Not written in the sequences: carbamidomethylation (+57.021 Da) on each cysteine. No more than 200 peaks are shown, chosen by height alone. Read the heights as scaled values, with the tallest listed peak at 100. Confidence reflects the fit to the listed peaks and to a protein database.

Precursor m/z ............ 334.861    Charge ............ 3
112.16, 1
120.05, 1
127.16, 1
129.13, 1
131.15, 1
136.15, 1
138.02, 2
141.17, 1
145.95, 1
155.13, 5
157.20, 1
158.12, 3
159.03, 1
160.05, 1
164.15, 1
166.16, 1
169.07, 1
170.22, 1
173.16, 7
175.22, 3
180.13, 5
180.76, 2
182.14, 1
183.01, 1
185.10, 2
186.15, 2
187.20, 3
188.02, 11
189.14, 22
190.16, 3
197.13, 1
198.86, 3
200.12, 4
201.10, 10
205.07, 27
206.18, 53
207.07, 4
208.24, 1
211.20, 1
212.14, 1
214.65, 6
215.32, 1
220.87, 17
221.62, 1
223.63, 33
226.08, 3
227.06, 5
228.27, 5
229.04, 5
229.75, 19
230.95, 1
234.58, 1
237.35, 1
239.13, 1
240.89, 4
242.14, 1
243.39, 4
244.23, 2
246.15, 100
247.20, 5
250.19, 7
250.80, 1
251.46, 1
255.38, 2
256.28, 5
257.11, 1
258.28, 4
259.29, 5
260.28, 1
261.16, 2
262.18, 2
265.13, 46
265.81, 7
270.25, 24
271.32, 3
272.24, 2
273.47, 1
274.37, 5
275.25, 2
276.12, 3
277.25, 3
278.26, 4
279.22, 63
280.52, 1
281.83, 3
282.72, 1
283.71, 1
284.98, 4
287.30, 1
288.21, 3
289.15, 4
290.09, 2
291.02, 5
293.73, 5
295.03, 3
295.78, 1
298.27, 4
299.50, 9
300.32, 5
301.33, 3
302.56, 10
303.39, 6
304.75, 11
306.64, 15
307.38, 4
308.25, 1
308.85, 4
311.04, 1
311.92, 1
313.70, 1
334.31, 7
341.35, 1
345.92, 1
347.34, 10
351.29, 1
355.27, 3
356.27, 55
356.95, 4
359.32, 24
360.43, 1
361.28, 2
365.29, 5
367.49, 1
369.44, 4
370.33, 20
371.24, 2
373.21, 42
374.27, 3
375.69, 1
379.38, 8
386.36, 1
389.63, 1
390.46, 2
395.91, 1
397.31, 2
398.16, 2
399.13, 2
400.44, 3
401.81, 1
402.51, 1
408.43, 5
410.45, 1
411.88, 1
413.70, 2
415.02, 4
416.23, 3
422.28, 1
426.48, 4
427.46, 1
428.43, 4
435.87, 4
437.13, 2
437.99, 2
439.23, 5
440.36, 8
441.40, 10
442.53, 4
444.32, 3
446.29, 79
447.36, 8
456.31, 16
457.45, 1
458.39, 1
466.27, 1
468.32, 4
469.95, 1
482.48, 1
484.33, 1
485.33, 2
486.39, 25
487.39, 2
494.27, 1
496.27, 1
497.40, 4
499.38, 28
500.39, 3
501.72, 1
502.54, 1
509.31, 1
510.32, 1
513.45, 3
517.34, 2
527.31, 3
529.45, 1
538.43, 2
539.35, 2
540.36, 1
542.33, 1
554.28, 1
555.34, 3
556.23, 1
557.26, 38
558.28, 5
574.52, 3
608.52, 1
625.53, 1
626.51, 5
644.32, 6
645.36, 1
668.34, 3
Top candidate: TRDLASIAR 99%
Modified residues: none; Formula: C41H75N15O14; Monoisotopic mass: 1001.5618 Da; Cleavages seen: 5 of 8; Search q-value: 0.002; Protein match: Thrombospondin-1 (THBS1, P07996); Order not fixed by the main ion series: T1-L4
Assignments:
175.22: y1
223.63: y4++
246.15: y2
270.25: b5-H2O++
279.22: b5++
359.32: y3
360.43: y3 13C
370.33: b7-H2O++
373.21: b3 or y7++
379.38: b7++
446.29: y4
447.36: y4 13C
486.39: b4
487.39: b4 13C
557.26: b5
558.28: b5 13C
644.32: b6
645.36: b6 13C

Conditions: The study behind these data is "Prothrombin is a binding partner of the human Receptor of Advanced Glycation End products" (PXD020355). Derived from Homo sapiens. Experimental condition: material: plasma; extract: pull-down eluate, SDS-PAGE gel band, trypsin and chymotrypsin in-gel digest; fraction: gel spot 35. Proteolytic enzyme: chymotrypsin. The peptide ions were fragmented by CID; the mass spectrometer was LTQ Orbitrap. MS2 resolution: low (0.5 m/z tolerance).